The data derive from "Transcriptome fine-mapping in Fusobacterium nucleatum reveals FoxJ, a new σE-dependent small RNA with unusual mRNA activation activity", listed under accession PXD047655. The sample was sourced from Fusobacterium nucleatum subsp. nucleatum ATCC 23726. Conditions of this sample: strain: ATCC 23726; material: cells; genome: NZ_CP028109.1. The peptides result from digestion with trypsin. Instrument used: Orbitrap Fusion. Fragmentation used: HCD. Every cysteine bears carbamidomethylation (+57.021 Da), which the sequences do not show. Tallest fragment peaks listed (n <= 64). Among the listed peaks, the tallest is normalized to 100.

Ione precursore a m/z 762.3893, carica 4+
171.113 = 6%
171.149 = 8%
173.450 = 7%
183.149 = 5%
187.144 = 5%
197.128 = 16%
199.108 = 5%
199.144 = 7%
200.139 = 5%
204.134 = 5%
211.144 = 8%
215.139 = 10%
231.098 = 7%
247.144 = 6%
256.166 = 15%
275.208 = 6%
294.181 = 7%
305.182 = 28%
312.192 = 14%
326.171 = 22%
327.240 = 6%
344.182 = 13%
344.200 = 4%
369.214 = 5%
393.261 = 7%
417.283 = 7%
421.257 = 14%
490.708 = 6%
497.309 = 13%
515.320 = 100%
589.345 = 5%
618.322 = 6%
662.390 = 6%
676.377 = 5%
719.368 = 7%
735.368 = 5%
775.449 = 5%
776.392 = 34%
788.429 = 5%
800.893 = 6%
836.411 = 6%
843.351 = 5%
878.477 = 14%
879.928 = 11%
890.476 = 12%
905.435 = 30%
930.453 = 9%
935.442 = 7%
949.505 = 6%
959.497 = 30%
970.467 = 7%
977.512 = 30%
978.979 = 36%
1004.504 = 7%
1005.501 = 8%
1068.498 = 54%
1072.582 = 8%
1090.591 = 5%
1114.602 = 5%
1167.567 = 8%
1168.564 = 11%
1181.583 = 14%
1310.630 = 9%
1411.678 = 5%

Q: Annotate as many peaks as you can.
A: 275.208 [y2 +KK], 417.283 [y4 +AA], 878.477 [y9], 1114.602 [y11 +HV], 800.893 [y15++], 836.411 [y16++ +A], 879.928 [y17++ +S], 930.453 [y18++ +T], 978.979 [y19++ +P], 421.257 [b4], 589.345 [b6 +PA], 676.377 [b7 +S], 775.449 [b8 +V], 890.476 [b9 +D], 977.512 [b10 +S], 1090.591 [b11 +I], 970.467 [y19-NH3++], 959.497 [b10-H2O], 1072.582 [b11-H2O], 393.261 [a4], 294.181 [int IPT-H2O], 312.192 [int IPT]

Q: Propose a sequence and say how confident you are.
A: VLAHPASVDSIPTSANQEDHVSMGSVAAKK
Estimated probability: 99%
Next best: -
Another precursor seems to contribute: ITEIYEGTSEVQR [z=2] - 215.139 [b2], 344.182 [b3], 618.322 [y5], 719.368 [y6], 776.392 [y7], 905.435 [y8], 1068.498 [y9], 1181.583 [y10], 1310.630 [y11], 1411.678 [y12]